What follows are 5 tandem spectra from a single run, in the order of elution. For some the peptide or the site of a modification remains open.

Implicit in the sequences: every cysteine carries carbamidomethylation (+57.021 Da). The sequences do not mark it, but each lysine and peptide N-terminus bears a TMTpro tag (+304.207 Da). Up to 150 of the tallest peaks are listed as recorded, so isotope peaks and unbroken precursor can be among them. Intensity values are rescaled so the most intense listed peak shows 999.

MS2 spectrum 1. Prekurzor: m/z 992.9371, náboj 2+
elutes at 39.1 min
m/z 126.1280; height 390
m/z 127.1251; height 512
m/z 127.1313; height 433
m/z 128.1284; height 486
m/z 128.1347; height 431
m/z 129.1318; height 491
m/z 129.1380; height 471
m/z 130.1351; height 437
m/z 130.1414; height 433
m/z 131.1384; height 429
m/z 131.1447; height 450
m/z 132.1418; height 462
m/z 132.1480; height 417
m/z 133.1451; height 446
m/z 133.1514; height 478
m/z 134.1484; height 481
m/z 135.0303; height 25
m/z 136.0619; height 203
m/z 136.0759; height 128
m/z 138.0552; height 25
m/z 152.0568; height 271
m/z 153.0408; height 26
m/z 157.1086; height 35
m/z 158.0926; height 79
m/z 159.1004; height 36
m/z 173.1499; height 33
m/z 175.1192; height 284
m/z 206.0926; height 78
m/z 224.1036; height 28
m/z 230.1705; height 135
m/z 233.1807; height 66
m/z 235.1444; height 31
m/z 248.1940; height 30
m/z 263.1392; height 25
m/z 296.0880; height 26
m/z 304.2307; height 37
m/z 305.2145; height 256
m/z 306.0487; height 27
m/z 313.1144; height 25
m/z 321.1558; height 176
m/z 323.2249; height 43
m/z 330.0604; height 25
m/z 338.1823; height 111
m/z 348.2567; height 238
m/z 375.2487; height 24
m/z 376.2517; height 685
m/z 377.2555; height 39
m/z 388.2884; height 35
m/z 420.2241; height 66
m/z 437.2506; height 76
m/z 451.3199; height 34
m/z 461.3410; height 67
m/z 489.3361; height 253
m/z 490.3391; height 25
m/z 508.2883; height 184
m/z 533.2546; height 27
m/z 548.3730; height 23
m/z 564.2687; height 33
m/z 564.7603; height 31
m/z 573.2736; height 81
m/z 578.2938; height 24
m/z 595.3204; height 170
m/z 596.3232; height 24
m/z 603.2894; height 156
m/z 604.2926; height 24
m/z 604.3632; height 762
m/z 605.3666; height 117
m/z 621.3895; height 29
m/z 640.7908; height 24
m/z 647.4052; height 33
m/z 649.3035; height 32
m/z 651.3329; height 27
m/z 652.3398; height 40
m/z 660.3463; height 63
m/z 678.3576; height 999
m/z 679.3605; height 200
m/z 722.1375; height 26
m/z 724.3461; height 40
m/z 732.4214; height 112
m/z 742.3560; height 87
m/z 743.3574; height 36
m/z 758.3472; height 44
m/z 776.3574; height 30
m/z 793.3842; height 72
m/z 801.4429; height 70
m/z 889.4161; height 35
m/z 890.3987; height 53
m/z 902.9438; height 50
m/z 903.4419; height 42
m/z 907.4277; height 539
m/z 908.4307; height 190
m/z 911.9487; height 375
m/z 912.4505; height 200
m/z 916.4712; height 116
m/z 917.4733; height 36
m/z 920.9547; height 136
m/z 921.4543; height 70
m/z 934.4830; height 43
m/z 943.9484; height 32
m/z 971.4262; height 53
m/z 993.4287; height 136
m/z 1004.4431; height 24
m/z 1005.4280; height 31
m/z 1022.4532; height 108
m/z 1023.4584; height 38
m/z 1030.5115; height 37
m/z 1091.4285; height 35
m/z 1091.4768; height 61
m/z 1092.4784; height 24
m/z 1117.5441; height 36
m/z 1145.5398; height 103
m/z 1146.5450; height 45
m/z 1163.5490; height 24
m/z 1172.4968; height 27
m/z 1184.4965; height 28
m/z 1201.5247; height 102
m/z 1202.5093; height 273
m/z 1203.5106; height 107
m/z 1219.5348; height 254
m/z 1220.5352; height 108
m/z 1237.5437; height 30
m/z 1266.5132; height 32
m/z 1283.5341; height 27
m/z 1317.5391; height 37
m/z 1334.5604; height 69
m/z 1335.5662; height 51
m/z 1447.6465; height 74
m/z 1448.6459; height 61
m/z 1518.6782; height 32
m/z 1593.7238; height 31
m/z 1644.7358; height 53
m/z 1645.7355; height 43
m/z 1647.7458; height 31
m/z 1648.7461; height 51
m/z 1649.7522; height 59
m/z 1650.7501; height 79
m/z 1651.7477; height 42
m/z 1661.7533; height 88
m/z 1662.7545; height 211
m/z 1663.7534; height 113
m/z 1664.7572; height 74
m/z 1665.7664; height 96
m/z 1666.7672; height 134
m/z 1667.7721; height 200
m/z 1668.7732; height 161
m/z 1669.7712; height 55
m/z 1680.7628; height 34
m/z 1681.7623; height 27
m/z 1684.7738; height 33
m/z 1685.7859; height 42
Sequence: ALDQS[+79.9663]DNDM[+15.9949]SAVYR (confidence 99%)
Intensity explained: 69%; Protein match: Cytokine-like nuclear factor N-PAC (Glyr1, Q922P9); Organism: Mus musculus; Precursor neutral mass: 1983.860 Da; Order not shown by the fragments: S5-D6, N7-D8
Annotated peaks:
126.1280: reporter
127.1251: reporter
127.1313: reporter
128.1284: reporter
128.1347: reporter
129.1318: reporter
129.1380: reporter
130.1351: reporter
130.1414: reporter
131.1384: reporter
131.1447: reporter
132.1418: reporter
132.1480: reporter
133.1451: reporter
133.1514: reporter
134.1484: reporter
136.0759: immonium Y
157.1086: y1-H2O
158.0926: y1-NH3
175.1192: y1
305.2145: tag ion
321.1558: y2-NH3
338.1823: y2
348.2567: a1
376.2517: b1
377.2555: b1 isotope
420.2241: y3-NH3
437.2506: y3
461.3410: a2
489.3361: b2
490.3391: b2 isotope
508.2883: y4
578.2938: y5-NH3
595.3204: y5
596.3232: y5 isotope
604.3632: b3
605.3666: b3 isotope
678.3576: y6-CH4SO
679.3605: y6-CH4SO isotope
724.3461: y6-H2O
732.4214: b4
742.3560: y6
743.3574: y6 isotope
793.3842: y7-CH4SO
801.4429: b5-H3PO4
907.4277: y8-CH4SO
908.4307: y8-CH4SO isotope
916.4712: b6-H3PO4
917.4733: b6-H3PO4 isotope
943.9484: precursor-H3PO4++
971.4262: y8
1022.4532: y9-CH4SO
1023.4584: y9-CH4SO isotope
1030.5115: b7-H3PO4
1145.5398: b8-H3PO4
1146.5450: b8-H3PO4 isotope
1283.5341: y11-H3PO4

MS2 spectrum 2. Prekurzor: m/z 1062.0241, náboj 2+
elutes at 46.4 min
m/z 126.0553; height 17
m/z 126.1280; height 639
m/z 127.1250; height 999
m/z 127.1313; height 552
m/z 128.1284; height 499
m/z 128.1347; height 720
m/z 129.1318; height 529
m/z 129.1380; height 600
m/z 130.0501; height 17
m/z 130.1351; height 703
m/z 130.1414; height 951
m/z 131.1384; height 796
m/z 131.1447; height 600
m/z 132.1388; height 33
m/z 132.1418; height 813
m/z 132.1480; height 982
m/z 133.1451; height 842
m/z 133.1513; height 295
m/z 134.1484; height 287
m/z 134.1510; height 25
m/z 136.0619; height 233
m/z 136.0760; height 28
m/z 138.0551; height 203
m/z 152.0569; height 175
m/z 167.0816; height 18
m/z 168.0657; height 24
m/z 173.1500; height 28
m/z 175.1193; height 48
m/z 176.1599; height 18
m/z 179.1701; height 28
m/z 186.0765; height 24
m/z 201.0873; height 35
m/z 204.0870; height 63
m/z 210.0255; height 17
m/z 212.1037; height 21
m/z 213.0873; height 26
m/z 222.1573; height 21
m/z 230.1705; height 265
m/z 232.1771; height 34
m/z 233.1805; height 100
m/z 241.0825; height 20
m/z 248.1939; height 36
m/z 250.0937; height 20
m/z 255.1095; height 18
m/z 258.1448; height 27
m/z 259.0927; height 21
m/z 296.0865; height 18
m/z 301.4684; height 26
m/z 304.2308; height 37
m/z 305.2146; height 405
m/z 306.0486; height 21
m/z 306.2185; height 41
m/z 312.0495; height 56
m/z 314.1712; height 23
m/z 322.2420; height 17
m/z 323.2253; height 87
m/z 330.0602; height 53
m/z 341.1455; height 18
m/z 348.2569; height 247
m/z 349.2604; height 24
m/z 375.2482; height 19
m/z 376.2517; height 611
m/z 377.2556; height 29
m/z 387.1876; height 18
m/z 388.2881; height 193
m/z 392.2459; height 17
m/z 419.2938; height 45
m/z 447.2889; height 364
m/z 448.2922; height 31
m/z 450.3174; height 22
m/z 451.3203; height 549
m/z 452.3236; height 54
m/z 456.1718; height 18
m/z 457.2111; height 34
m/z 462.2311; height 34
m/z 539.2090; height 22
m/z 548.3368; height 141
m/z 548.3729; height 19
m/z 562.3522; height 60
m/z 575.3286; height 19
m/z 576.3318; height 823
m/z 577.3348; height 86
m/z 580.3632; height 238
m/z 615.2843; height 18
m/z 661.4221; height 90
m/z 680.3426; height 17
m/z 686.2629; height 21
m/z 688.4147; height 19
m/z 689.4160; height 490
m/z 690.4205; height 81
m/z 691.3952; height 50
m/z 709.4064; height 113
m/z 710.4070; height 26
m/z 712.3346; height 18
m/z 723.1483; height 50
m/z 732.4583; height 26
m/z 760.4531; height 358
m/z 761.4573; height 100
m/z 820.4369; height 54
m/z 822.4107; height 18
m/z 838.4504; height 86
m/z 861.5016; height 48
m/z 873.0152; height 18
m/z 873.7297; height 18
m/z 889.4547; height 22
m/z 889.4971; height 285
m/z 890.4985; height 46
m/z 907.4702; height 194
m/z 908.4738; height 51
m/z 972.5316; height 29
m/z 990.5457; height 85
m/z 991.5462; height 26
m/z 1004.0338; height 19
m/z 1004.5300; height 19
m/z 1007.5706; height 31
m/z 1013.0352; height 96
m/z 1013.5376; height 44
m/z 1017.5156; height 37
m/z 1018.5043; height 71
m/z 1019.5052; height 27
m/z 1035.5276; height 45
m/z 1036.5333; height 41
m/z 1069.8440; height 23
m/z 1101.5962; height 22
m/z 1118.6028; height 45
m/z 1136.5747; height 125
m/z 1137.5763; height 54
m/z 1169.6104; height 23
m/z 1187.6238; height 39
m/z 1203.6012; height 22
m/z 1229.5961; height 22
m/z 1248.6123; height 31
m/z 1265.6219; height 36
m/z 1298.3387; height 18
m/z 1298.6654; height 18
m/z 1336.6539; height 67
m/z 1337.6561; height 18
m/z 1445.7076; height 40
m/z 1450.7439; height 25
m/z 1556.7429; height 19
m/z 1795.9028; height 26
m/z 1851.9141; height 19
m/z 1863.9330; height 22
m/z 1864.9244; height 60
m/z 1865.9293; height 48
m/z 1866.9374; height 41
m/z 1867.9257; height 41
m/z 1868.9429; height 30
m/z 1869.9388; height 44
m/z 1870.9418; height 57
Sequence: AAELAETQS[+79.9663]EEEK (confidence 99%)
Intensity explained: 84%; Protein match: WD repeat and HMG-box DNA-binding protein 1 (Wdhd1, P59328); Organism: Mus musculus; Precursor neutral mass: 2122.034 Da; Order not shown by the fragments: none
Annotated peaks:
126.1280: reporter
127.1250: reporter
127.1313: reporter
128.1284: reporter
128.1347: reporter
129.1318: reporter
129.1380: reporter
130.1351: reporter
130.1414: reporter
131.1384: reporter
131.1447: reporter
132.1388: reporter
132.1418: reporter
132.1480: reporter
133.1451: reporter
133.1513: reporter
134.1484: reporter
134.1510: reporter
201.0873: int. AE
241.0825: int. EE-H2O
259.0927: int. EE
305.2146: tag ion
306.2185: tag ion isotope
314.1712: int. AEL
348.2569: a1
349.2604: a1 isotope
376.2517: b1
377.2556: b1 isotope
419.2938: a2
447.2889: b2
448.2922: b2 isotope
451.3203: y1
452.3236: y1 isotope
548.3368: a3
562.3522: y2-H2O
576.3318: b3
577.3348: b3 isotope
580.3632: y2
661.4221: a4
689.4160: b4
690.4205: b4 isotope
691.3952: y3-H2O
709.4064: y3
710.4070: y3 isotope
732.4583: a5
760.4531: b5
761.4573: b5 isotope
820.4369: y4-H2O
838.4504: y4
861.5016: a6
889.4971: b6
890.4985: b6 isotope
907.4702: y5-H3PO4
908.4738: y5-H3PO4 isotope
972.5316: b7-H2O
990.5457: b7
991.5462: b7 isotope
1013.0352: precursor-H3PO4++
1013.5376: precursor-H3PO4++ isotope
1035.5276: y6-H3PO4
1036.5333: y6-H3PO4 isotope
1118.6028: b8
1136.5747: y7-H3PO4
1137.5763: y7-H3PO4 isotope
1187.6238: b9-H3PO4
1265.6219: y8-H3PO4
1336.6539: y9-H3PO4
1337.6561: y9-H3PO4 isotope
1445.7076: b11-H3PO4

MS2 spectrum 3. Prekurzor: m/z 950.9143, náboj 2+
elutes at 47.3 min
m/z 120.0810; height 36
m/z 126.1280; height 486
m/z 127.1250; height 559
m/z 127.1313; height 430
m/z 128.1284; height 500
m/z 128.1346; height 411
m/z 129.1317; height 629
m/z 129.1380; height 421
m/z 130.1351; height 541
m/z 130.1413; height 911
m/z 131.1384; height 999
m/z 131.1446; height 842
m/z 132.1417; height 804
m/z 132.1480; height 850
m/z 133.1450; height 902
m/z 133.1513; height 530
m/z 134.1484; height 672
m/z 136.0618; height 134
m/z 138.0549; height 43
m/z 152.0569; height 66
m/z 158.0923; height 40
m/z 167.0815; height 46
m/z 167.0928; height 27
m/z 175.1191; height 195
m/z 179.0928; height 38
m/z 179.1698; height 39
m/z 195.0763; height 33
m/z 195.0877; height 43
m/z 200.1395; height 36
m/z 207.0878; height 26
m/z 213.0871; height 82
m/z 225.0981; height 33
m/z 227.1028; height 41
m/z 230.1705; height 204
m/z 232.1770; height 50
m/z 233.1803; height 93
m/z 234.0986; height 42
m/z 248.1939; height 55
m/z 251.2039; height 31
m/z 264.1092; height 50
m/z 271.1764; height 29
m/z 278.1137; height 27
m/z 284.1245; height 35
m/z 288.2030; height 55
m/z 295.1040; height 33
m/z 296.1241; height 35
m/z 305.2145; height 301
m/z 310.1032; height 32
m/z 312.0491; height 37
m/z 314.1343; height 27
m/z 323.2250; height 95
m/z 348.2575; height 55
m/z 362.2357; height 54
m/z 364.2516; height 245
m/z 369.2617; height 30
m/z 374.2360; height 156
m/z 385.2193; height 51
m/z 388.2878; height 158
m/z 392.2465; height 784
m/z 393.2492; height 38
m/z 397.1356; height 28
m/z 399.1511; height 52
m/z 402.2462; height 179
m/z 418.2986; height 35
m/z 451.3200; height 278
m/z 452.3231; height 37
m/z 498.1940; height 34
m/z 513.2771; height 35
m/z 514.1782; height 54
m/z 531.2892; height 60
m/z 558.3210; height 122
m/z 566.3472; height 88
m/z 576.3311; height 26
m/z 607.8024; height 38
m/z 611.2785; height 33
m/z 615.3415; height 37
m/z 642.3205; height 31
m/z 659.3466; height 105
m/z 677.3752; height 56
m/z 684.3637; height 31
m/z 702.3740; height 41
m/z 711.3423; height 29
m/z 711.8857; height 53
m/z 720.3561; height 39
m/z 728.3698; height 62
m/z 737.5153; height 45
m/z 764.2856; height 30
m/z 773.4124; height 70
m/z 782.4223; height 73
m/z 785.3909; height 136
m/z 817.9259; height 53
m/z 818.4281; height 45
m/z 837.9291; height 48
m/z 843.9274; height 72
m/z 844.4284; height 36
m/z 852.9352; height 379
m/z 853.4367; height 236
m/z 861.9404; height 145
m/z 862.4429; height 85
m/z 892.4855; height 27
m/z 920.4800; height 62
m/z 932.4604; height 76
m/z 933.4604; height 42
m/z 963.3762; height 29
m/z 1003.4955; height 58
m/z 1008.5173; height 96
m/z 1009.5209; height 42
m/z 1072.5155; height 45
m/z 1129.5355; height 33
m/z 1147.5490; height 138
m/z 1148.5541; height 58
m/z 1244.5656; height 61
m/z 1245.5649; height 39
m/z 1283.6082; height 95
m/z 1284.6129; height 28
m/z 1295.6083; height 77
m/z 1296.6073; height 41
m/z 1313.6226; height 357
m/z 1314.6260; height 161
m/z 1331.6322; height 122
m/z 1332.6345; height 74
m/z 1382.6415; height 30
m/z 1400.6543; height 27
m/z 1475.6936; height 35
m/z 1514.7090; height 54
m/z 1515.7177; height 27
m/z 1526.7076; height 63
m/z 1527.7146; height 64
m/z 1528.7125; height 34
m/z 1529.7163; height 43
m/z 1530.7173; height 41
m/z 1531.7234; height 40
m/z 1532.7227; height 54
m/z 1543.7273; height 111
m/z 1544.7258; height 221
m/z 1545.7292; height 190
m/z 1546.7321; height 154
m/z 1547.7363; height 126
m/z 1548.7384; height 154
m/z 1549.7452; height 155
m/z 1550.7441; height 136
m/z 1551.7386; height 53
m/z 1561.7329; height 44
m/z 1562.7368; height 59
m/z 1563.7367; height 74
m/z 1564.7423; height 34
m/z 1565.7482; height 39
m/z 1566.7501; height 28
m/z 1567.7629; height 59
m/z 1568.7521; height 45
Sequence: S[+79.9663]PSGSAFGS[+79.9663]QENLR (confidence 60%) / SPS[+79.9663]GSAFGS[+79.9663]QENLR (confidence 40%)
Too few site-determining ions to place the modification firmly.
Protein match: Dedicator of cytokinesis protein 7 (Dock7, Q8R1A4); Organism: Mus musculus; Precursor neutral mass: 1899.814 Da
Annotated peaks, assuming the first:
120.0810: immonium F
126.1280: reporter
127.1250: reporter
127.1313: reporter
128.1284: reporter
128.1346: reporter
129.1317: reporter
129.1380: reporter
130.1351: reporter
130.1413: reporter
131.1384: reporter
131.1446: reporter
132.1417: reporter
132.1480: reporter
133.1450: reporter
133.1513: reporter
134.1484: reporter
158.0923: y1-NH3
175.1191: y1
271.1764: y2-NH3
288.2030: y2
305.2145: tag ion
385.2193: y3-NH3
402.2462: y3
513.2771: y4-H2O
531.2892: y4
558.3210: b3-H3PO4
615.3415: b4-H3PO4
642.3205: y5-NH3
659.3466: y5
702.3740: b5-H3PO4
728.3698: y6-H3PO4
773.4124: b6-H3PO4
785.3909: y7-H3PO4
920.4800: b7-H3PO4
932.4604: y8-H3PO4
933.4604: y8-H3PO4 isotope
1003.4955: y9-H3PO4
1147.5490: y11-H3PO4
1148.5541: y11-H3PO4 isotope
1331.6322: y13-H3PO4
1332.6345: y13-H3PO4 isotope

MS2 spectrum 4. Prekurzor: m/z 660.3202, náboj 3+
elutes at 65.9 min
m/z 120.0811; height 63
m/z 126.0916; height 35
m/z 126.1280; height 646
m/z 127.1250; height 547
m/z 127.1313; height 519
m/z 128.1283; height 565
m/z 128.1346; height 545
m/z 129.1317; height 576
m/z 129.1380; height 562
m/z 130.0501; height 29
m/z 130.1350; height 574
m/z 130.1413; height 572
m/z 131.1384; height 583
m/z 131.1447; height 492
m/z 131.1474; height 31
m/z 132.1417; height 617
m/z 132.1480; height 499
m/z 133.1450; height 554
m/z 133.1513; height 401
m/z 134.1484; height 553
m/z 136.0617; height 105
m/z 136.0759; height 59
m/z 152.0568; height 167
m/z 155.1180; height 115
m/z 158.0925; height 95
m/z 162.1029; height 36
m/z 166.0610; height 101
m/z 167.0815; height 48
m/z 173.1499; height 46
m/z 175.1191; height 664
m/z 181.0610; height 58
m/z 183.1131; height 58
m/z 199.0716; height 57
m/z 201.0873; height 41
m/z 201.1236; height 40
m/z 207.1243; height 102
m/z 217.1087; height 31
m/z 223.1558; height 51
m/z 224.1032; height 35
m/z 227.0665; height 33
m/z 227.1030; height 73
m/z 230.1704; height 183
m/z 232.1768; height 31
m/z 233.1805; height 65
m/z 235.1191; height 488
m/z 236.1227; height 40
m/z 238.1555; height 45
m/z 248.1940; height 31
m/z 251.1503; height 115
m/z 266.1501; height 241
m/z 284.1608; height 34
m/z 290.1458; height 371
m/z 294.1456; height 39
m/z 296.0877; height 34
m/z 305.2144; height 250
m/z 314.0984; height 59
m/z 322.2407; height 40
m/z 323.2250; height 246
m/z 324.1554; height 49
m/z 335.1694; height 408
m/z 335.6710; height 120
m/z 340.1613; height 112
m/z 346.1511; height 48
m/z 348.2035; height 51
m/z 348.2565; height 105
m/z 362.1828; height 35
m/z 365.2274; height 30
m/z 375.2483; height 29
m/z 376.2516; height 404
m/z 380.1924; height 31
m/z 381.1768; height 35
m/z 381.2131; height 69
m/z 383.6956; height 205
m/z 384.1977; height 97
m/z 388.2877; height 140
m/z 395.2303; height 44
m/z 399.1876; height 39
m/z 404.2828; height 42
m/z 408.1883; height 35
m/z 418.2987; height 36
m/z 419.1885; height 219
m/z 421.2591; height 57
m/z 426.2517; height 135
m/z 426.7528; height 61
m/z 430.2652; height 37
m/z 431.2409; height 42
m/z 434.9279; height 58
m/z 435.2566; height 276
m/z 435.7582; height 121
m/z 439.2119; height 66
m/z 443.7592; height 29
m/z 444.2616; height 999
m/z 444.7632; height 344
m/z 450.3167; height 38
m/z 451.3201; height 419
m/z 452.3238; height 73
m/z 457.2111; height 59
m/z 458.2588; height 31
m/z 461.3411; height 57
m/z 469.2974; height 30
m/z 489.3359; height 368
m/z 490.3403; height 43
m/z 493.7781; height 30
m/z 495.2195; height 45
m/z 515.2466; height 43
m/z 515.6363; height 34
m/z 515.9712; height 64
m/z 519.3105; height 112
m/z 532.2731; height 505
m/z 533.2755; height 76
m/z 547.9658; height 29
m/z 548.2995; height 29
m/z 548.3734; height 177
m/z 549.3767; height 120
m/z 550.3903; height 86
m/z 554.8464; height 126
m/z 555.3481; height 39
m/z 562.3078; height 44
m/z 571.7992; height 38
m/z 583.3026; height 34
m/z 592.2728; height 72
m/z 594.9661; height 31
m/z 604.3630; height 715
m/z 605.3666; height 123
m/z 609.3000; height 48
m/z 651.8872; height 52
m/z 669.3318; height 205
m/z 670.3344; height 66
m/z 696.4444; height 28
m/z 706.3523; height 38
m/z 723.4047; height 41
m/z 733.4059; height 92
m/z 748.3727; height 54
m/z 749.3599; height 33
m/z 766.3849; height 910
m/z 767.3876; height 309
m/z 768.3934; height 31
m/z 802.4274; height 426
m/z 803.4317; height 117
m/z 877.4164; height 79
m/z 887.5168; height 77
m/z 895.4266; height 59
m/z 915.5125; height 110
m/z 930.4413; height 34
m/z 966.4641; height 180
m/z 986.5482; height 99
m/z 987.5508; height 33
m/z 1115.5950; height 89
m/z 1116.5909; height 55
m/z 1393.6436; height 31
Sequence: ALDES[+79.9663]LAEPHLEDR (confidence 99%)
Intensity explained: 72%; Protein match: Protein PML (Pml, Q60953); Organism: Mus musculus; Precursor neutral mass: 1977.939 Da; Order not shown by the fragments: S5-L6
Annotated peaks:
126.1280: reporter
127.1250: reporter
127.1313: reporter
128.1283: reporter
128.1346: reporter
129.1317: reporter
129.1380: reporter
130.1350: reporter
130.1413: reporter
131.1384: reporter
131.1447: reporter
131.1474: reporter
132.1417: reporter
132.1480: reporter
133.1450: reporter
133.1513: reporter
134.1484: reporter
158.0925: y1-NH3
175.1191: y1
201.0873: int. AE
207.1243: int. PH-CO
223.1558: int. HL-CO
227.1030: int. EP
235.1191: int. PH
236.1227: int. PH isotope
251.1503: int. HL
290.1458: y2
305.2144: tag ion
335.1694: y5++
335.6710: y5++ isotope
348.2035: int. PHL
348.2565: a1
362.1828: int. HLE-H2O
376.2516: b1
380.1924: int. HLE
383.6956: y6++
384.1977: y6++ isotope
419.1885: y3
439.2119: y7-H2O++
461.3411: a2
489.3359: b2
490.3403: b2 isotope
495.2195: int. HLED
515.2466: y4-NH3
532.2731: y4
533.2755: y4 isotope
592.2728: int. PHLED
604.3630: b3
605.3666: b3 isotope
669.3318: y5
670.3344: y5 isotope
733.4059: b4
748.3727: y6-H2O
749.3599: y6-NH3
766.3849: y6
767.3876: y6 isotope
768.3934: y6 2nd isotope
802.4274: b5-H3PO4
803.4317: b5-H3PO4 isotope
877.4164: y7-H2O
895.4266: y7
915.5125: b6-H3PO4
966.4641: y8
986.5482: b7-H3PO4
987.5508: b7-H3PO4 isotope
1115.5950: b8-H3PO4
1116.5909: b8-H3PO4 isotope

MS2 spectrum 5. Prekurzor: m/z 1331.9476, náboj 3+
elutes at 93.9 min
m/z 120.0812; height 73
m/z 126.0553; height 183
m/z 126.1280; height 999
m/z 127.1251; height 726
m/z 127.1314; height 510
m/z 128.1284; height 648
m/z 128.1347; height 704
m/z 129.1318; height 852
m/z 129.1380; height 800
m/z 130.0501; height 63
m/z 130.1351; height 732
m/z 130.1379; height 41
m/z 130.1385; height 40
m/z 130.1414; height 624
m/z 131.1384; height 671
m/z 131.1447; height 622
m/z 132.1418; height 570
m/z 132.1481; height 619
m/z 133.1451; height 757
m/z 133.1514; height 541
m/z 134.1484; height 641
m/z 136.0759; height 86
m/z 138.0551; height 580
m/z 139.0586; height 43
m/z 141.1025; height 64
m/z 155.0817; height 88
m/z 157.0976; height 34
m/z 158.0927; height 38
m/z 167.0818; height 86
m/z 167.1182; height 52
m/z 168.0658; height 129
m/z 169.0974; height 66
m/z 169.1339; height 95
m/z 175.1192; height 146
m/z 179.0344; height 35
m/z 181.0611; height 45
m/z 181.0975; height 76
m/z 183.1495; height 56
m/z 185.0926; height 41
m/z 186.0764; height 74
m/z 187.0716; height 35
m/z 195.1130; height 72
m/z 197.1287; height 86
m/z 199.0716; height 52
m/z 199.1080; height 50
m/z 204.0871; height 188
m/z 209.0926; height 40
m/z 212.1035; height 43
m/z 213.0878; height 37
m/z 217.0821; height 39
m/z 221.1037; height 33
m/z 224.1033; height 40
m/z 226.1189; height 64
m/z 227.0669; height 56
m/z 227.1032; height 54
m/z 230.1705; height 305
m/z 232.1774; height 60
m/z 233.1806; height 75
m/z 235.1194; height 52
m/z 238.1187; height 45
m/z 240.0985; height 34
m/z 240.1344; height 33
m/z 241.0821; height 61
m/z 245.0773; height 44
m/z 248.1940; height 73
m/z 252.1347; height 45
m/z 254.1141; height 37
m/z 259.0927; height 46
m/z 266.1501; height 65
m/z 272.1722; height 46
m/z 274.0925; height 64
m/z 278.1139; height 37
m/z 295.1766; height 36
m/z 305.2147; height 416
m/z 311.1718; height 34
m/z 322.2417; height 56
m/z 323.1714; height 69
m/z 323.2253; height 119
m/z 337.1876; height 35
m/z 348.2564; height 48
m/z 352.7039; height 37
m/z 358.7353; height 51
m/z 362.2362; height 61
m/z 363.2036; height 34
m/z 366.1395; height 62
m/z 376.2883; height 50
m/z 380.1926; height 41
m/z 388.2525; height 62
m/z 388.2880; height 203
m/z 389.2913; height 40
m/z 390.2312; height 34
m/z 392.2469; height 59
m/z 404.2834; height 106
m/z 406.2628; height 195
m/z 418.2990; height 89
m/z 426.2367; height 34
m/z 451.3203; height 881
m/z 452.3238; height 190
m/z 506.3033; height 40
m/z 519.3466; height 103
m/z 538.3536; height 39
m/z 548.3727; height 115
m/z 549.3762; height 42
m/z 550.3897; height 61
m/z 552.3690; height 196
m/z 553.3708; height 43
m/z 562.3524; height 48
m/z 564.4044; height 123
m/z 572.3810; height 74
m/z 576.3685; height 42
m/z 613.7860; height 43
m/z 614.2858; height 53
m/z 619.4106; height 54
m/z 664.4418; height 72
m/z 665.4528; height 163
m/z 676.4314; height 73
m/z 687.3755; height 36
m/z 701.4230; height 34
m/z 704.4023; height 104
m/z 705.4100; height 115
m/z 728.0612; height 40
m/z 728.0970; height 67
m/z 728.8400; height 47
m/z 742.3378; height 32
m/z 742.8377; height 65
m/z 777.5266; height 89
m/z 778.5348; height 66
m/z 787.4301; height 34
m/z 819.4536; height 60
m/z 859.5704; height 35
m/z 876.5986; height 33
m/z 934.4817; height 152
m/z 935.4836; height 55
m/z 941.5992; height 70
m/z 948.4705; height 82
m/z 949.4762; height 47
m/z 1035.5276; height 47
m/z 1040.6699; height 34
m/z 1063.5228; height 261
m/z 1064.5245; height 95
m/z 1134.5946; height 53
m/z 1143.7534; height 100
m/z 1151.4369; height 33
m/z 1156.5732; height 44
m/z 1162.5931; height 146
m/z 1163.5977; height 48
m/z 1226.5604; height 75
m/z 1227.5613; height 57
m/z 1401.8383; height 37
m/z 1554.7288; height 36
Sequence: TIGENDEVPVEPES[+79.9663]DS[+79.9663]GDEEEEGPIVLGRK (confidence 90%)
Intensity explained: 67%; Protein match: Probable ATP-dependent RNA helicase DDX27 (Ddx27, Q921N6); Organism: Mus musculus; Precursor neutral mass: 3992.821 Da; Order not shown by the fragments: P9-E20, G23-I25, G28-R29
Annotated peaks:
126.1280: reporter
127.1251: reporter
127.1314: reporter
128.1284: reporter
128.1347: reporter
129.1318: reporter
129.1380: reporter
130.1351: reporter
130.1379: reporter
130.1385: reporter
130.1414: reporter
131.1384: reporter
131.1447: reporter
132.1418: reporter
132.1481: reporter
133.1451: reporter
133.1514: reporter
134.1484: reporter
305.2147: tag ion
406.2628: b1
451.3203: y1
452.3238: y1 isotope
519.3466: b2
548.3727: a3
549.3762: a3 isotope
572.3810: y8++
576.3685: b3
664.4418: y3
701.4230: y10++
705.4100: b4
777.5266: y4
778.5348: y4 isotope
819.4536: b5
859.5704: y5-NH3
876.5986: y5
934.4817: b6
935.4836: b6 isotope
1035.5276: a7
1063.5228: b7
1064.5245: b7 isotope
1134.5946: a8
1143.7534: y8
1162.5931: b8
1163.5977: b8 isotope
1401.8383: y10

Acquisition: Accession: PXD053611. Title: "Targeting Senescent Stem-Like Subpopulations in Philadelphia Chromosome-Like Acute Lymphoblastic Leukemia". The sample originates from Mus musculus. Sample conditions: run type: fraction series; material: leukemia cells from xenograft; health: CRLF2-rearranged Ph-like B-cell acute lymphoblastic leukemia; treatment: ruxolitinib in vivo; extract: TiO2 phosphopeptide enrichment; mixed channels: ruxolitinib 0, 3, 7, 28, 56 days in two xenograft models; fraction: 11. The proteins were cleaved with trypsin. Run on Q Exactive HF, fragmented with HCD.